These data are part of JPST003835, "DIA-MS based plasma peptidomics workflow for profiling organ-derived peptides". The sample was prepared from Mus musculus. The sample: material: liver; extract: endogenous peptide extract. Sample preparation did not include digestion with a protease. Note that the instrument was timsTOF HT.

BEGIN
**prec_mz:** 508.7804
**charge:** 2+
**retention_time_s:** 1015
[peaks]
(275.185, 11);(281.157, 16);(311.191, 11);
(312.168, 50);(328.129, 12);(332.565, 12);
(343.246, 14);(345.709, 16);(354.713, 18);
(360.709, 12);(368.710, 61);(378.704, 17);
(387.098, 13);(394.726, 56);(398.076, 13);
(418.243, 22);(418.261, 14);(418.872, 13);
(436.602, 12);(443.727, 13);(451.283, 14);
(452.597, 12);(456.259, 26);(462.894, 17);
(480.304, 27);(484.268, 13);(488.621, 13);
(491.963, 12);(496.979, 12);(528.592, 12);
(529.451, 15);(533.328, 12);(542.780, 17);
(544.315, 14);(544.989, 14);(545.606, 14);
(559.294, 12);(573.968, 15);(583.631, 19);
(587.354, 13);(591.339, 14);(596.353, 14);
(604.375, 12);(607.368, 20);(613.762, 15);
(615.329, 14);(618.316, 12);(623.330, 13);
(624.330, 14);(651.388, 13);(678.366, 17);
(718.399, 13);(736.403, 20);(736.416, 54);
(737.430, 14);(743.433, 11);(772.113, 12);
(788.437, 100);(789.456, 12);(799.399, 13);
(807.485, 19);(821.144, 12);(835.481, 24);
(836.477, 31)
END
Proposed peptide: DIHRTLVY [very likely, 95%]
Theoretical neutral mass: 1015.5451 Da; Error: +1.1 ppm; Bonds covered: 5 of 7; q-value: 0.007
Interpreted peaks:
788.437: y6
368.710: b6++
394.726: y6++
736.416: b6
312.168: b5++
835.481: b7
418.243: b7++
807.485: a7
718.399: b6-H2O
623.330: b5
651.388: y5